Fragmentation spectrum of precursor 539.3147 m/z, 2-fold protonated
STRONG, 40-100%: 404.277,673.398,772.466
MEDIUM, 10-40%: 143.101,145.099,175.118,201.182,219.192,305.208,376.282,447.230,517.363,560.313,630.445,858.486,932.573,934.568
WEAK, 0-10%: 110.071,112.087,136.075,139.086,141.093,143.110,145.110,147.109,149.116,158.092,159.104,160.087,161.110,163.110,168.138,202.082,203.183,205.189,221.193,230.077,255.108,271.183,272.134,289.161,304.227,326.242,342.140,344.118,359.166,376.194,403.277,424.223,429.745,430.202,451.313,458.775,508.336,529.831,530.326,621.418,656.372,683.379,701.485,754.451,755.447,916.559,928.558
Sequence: DNNLLGK(+304.21)
Confidence: toss-up, 50%
Next best: another sequence or form [toss-up, 50%]
Observed mass: 1076.615 Da
Ions assigned: 202.08 [a2], 230.08 [b2], 305.21 [tag ion], 344.12 [b3], 451.31 [y1], 508.34 [y2], 621.42 [y3]

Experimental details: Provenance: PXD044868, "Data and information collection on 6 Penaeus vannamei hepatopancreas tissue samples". Sampled organism(s): Penaeus vannamei. Conditions of this sample: material: hepatopancreas; treatment: white spot syndrome virus infection; time: 12 h post infection. Peptides were produced with trypsin as the protease. These spectra were measured on Q Exactive HF.